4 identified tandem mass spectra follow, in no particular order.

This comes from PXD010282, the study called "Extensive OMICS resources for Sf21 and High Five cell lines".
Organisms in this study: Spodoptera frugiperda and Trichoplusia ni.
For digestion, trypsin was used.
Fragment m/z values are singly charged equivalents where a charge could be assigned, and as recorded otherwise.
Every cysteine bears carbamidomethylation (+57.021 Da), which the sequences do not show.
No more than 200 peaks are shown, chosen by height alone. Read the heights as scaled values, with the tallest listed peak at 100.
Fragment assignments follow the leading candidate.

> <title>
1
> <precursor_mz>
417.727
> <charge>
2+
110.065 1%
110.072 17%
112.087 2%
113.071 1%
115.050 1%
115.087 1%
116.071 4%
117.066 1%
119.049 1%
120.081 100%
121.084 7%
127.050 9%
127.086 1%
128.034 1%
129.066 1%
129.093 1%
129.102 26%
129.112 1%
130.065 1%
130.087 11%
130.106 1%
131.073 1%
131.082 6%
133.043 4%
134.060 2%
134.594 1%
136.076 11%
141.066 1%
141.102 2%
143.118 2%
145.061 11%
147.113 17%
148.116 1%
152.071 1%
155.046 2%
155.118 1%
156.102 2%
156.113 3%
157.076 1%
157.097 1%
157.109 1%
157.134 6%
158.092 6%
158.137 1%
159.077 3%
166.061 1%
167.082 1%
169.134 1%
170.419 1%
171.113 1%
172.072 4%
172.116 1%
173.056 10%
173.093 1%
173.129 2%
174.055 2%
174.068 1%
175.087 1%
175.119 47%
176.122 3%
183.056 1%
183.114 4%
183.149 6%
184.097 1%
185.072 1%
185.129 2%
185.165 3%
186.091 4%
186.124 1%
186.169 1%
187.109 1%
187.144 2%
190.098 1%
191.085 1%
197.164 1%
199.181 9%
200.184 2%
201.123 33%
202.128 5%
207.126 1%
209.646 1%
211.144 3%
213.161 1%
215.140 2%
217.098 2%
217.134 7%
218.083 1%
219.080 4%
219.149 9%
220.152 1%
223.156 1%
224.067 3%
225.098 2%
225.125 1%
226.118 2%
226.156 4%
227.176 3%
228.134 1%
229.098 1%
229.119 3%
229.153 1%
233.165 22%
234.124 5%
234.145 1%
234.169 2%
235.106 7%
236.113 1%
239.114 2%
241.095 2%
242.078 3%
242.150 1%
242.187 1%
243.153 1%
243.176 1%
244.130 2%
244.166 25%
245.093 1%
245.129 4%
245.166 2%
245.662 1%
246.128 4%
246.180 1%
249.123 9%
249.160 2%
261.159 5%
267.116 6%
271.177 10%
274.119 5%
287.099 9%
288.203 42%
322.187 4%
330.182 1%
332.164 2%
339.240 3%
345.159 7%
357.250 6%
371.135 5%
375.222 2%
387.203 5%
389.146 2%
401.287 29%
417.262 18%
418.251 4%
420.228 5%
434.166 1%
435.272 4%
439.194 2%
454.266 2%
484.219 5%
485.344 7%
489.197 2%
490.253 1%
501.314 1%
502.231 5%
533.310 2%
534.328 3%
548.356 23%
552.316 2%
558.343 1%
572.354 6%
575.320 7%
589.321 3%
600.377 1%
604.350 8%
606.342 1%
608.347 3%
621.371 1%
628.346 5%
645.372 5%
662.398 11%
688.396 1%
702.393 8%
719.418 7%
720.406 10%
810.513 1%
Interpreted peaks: 175.12 (y1 +R); 288.20 (y2 +I); 401.29 (y3 +I); 548.36 (y4 +F); 662.40 (y5 +N); 719.42 (y6 +G); 173.06 (b2 +N[+0.9840]G); 287.10 (b3 +N); 434.17 (b4 +F); 157.11 (y1-H2O); 158.09 (y1-NH3); 271.18 (y2-NH3); 645.37 (y5-NH3); 702.39 (y6-NH3); 155.05 (b2-H2O); 145.06 (a2); 172.07 (int. GN); 199.18 (int. II-CO); 227.18 (int. II); 233.17 (int. FI-CO); 261.16 (int. FI); 112.09 (R-NH3 immonium); 120.08 (F immonium); 129.11 (R immonium); 121.08 (F immonium 13C); 176.12 (y1 13C); 200.18 (int. II-CO 13C); 234.17 (int. FI-CO 13C)
Shortlist:
1. N[+0.9840]GNFIIR, 99%
Molecular formula: C37H59N11O11
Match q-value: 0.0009
Order not fixed by the main ion series: none

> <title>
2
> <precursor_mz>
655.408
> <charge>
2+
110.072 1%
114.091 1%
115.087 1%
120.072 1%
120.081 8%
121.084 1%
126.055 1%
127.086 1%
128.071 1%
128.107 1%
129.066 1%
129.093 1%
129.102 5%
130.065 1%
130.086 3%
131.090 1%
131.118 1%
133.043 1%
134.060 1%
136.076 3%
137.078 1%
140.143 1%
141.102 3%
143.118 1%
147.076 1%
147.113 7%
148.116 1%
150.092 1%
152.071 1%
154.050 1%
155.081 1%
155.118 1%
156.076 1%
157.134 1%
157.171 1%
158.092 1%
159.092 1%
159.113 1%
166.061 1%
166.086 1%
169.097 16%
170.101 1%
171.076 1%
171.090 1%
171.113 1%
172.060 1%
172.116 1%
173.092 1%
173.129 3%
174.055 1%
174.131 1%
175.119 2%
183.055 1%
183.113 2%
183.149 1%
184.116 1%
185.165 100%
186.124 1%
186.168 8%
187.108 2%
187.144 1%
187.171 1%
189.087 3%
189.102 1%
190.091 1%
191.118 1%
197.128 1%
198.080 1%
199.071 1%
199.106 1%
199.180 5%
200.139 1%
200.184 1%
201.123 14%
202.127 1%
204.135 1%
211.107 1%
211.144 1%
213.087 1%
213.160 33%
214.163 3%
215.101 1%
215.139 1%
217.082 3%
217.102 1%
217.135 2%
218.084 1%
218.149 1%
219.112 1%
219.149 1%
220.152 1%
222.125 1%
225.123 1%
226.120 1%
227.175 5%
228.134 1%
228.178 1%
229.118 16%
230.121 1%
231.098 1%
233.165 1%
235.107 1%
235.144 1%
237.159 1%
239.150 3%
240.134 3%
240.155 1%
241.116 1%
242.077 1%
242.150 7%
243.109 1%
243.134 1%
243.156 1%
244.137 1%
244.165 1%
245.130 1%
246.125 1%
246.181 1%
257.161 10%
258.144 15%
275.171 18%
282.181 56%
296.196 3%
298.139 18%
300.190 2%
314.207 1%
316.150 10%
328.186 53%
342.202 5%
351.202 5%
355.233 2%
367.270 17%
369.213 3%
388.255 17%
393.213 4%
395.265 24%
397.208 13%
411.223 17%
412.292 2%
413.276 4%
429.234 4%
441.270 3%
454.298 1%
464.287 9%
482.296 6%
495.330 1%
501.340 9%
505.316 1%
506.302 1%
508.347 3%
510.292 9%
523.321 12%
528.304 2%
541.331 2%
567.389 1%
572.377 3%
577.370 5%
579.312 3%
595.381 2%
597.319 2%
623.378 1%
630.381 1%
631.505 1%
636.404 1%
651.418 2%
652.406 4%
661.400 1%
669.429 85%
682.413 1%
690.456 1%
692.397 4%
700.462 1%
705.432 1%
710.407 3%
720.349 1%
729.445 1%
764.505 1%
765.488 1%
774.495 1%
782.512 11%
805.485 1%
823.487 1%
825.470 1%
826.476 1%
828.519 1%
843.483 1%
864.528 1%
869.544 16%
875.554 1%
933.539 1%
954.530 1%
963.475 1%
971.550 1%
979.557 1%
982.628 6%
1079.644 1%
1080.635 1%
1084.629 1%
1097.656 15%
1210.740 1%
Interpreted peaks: 147.11 (y1 +K); 275.17 (y2 +Q); 388.26 (y3 +I); 501.34 (y4 +L); 572.38 (y5 +A); 669.43 (y6 +P); 782.51 (y7 +I); 869.54 (y8 +S); 982.63 (y9 +L); 1097.66 (y10 +D); 213.16 (b2 +IV); 328.19 (b3 +D); 441.27 (b4 +L); 528.30 (b5 +S); 129.10 (y1-H2O); 130.09 (y1-NH3); 257.16 (y2-H2O); 258.14 (y2-NH3); 652.41 (y6-NH3); 765.49 (y7-NH3); 1079.64 (y10-H2O); 1080.64 (y10-NH3); 510.29 (b5-H2O); 623.38 (b6-H2O); 185.17 (a2); 300.19 (a3); 413.28 (a4); 141.10 (int. PA-CO); 169.10 (int. PA); 173.13 (int. LS-CO); 183.11 (int. LS-H2O); 183.15 (int. IP-CO); 187.11 (int. VD-CO); 199.18 (int. LI-CO); 201.12 (int. LS); 211.14 (int. IP); 215.10 (int. VD); 227.18 (int. LI); 229.12 (int. DL); 242.15 (int. IQ); 282.18 (int. IPA); 296.20 (int. LSI-H2O); 298.14 (int. DLS-H2O); 314.21 (int. LSI); 316.15 (int. DLS); 355.23 (int. LIQ); 369.21 (int. SIPA); 395.27 (int. IPAL); 429.23 (int. DLSI); 523.32 (int. PALIQ); 131.09 (y1-NH3 13C); 148.12 (y1 13C); 170.10 (int. PA 13C); 174.13 (int. LS-CO 13C); 184.12 (int. LS-H2O 13C); 186.17 (a2 13C); 187.17 (a2 13C2); 200.18 (int. LI-CO 13C); 202.13 (int. LS 13C); 214.16 (b2 13C); 228.18 (int. LI 13C); 230.12 (int. DL 13C); 243.16 (int. IQ 13C)
Shortlist:
1. IVDLSIPALIQK, 85%
2. none of these, 15%
Molecular formula: C61H108N14O17
Order not fixed by the main ion series: I1-V2

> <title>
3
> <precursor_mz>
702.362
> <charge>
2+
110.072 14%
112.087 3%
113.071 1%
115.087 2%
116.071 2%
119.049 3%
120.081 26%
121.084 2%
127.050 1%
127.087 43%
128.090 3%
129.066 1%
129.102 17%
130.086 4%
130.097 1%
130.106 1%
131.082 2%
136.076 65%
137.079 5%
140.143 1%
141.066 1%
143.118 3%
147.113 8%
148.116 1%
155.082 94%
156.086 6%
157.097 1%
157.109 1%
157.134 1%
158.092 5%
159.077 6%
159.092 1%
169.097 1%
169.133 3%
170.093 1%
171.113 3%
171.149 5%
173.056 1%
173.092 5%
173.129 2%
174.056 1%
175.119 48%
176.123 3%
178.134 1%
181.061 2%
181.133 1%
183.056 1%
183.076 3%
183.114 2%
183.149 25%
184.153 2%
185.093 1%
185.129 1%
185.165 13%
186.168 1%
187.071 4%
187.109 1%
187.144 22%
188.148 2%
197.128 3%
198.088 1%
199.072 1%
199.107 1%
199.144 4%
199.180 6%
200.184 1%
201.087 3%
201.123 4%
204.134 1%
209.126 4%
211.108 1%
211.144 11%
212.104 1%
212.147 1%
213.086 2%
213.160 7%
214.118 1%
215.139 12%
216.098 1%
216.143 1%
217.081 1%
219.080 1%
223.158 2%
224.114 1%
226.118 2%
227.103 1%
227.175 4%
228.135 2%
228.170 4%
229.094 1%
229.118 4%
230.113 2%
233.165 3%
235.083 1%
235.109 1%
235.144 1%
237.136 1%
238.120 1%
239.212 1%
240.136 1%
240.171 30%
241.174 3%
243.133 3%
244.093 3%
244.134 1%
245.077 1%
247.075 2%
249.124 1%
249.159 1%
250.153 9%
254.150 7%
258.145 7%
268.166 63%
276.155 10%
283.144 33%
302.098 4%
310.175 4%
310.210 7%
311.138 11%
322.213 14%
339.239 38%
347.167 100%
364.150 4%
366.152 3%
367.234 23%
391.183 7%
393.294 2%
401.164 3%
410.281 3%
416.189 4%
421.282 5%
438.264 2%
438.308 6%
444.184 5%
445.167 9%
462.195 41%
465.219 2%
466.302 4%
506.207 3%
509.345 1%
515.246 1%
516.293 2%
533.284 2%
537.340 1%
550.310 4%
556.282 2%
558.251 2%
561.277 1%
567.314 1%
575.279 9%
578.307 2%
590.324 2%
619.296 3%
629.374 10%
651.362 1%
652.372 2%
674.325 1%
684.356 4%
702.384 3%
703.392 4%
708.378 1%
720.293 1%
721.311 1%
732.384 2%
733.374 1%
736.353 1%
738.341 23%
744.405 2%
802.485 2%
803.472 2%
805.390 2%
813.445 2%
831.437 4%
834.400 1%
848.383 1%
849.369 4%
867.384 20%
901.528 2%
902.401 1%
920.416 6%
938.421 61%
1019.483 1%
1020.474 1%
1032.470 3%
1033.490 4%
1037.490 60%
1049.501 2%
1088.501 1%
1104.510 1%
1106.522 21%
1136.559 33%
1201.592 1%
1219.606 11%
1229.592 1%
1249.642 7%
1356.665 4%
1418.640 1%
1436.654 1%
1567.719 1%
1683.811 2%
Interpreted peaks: 175.12 (y1 +R); 347.17 (y3 +GD); 462.20 (y4 +N[+0.9840]); 575.28 (y5 +L); 738.34 (y6 +Y); 867.38 (y7 +E); 938.42 (y8 +A); 1037.49 (y9 +V); 1136.56 (y10 +V); 1249.64 (y11 +I); 155.08 (b2 +GP); 268.17 (b3 +I); 367.23 (b4 +V); 466.30 (b5 +V); 537.34 (b6 +A); 157.11 (y1-H2O); 158.09 (y1-NH3); 444.18 (y4-H2O); 445.17 (y4-NH3); 558.25 (y5-NH3); 721.31 (y6-NH3); 849.37 (y7-H2O); 920.42 (y8-H2O); 1019.48 (y9-H2O); 250.15 (b3-H2O); 127.09 (a2); 240.17 (a3); 339.24 (a4); 438.31 (a5); 509.35 (a6); 143.12 (int. VA-CO); 171.11 (int. VA); 171.15 (int. VV-CO); 173.06 (int. N[+0.9840]G); 173.09 (int. AE-CO); 183.08 (int. AE-H2O); 183.15 (int. PI-CO); 185.17 (int. IV-CO); 199.14 (int. VV); 201.09 (int. AE); 201.12 (int. LN[+0.9840]-CO); 211.14 (int. PI); 213.16 (int. IV); 229.12 (int. LN[+0.9840]); 310.21 (int. PIV); 364.15 (int. AEY); 401.16 (int. LN[+0.9840]GD); 112.09 (R-NH3 immonium); 136.08 (Y immonium); 128.09 (a2 13C); 137.08 (Y immonium 13C); 156.09 (b2 13C); 176.12 (y1 13C); 184.15 (int. PI-CO 13C); 186.17 (int. IV-CO 13C); 212.15 (int. PI 13C); 241.17 (a3 13C)
Shortlist:
1. GPIVVAEYLN[+0.9840]GDR, 99%
Molecular formula: C62H98N16O21
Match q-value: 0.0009
Order not fixed by the main ion series: G1-P2, G11-D12

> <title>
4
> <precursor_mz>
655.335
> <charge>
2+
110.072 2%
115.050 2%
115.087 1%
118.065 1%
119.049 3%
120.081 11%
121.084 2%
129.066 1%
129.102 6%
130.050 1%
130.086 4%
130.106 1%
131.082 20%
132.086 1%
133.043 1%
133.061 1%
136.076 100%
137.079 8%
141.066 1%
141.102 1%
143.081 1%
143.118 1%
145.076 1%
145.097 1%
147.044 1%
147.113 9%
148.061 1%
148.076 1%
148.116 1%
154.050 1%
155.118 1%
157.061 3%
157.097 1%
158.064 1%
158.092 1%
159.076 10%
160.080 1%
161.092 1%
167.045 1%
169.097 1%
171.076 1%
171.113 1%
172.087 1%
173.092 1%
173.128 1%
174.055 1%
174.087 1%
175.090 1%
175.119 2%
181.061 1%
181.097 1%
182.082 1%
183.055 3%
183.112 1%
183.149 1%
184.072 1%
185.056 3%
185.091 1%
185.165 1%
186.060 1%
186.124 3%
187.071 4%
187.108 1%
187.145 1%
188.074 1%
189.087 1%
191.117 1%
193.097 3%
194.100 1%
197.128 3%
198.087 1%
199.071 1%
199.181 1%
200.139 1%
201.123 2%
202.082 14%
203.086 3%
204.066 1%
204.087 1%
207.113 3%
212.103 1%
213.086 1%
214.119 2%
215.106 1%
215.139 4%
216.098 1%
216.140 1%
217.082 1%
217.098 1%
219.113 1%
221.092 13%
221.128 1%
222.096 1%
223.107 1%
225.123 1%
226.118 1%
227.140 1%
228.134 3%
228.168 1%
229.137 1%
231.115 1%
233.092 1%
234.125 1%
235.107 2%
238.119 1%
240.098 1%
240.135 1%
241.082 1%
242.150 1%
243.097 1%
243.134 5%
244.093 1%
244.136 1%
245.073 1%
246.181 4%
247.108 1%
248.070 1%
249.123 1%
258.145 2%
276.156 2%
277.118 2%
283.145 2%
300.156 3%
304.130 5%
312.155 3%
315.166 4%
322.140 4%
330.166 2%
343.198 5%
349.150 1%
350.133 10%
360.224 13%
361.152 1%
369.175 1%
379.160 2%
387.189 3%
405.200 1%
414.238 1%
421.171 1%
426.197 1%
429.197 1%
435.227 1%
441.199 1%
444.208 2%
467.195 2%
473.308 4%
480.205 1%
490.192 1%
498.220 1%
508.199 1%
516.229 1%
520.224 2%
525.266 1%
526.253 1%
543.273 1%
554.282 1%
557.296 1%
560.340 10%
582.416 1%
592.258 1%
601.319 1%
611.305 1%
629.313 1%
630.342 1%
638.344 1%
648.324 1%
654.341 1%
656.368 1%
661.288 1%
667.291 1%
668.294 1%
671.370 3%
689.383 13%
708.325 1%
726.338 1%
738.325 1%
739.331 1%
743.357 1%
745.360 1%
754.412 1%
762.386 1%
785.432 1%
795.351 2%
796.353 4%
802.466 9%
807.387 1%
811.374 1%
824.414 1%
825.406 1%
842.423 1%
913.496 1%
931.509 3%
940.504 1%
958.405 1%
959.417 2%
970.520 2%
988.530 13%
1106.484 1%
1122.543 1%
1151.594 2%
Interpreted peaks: 147.11 (y1 +K); 246.18 (y2 +V); 360.22 (y3 +N); 473.31 (y4 +I); 560.34 (y5 +S); 689.38 (y6 +E); 802.47 (y7 +I); 931.51 (y8 +E); 988.53 (y9 +G); 1151.59 (y10 +Y); 159.08 (b2 +SA); 322.14 (b3 +Y); 379.16 (b4 +G); 508.20 (b5 +E); 129.10 (y1-H2O); 130.09 (y1-NH3); 228.17 (y2-H2O); 343.20 (y3-NH3); 671.37 (y6-H2O); 913.50 (y8-H2O); 970.52 (y9-H2O); 141.07 (b2-H2O); 304.13 (b3-H2O); 361.15 (b4-H2O); 490.19 (b5-H2O); 131.08 (a2); 480.21 (a5); 173.13 (int. SI-CO); 183.11 (int. SI-H2O); 186.12 (int. NV-CO); 187.07 (int. GE); 189.09 (int. ES-CO); 193.10 (int. YG-CO); 199.07 (int. ES-H2O); 200.14 (int. IN-CO); 201.12 (int. SI); 207.11 (int. AY-CO); 214.12 (int. NV); 215.14 (int. EI-CO); 217.08 (int. ES); 221.09 (int. YG); 225.12 (int. EI-H2O); 228.13 (int. IN); 235.11 (int. AY); 243.13 (int. EI); 300.16 (int. GEI); 312.16 (int. IES-H2O); 315.17 (int. SIN); 330.17 (int. IES); 350.13 (int. YGE); 414.24 (int. SINV); 421.17 (int. AYGE); 429.20 (int. GEIE); 444.21 (int. ESIN); 136.08 (Y immonium); 130.11 (y1-H2O 13C); 132.09 (a2 13C); 137.08 (Y immonium 13C); 148.12 (y1 13C); 160.08 (b2 13C); 188.07 (int. GE 13C); 194.10 (int. YG-CO 13C); 216.14 (int. EI-CO 13C); 222.10 (int. YG 13C); 229.14 (int. IN 13C); 244.14 (int. EI 13C)
Shortlist:
1. SAYGEIESINVK, 99%
Molecular formula: C57H92N14O21
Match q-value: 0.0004
Order not fixed by the main ion series: S1-A2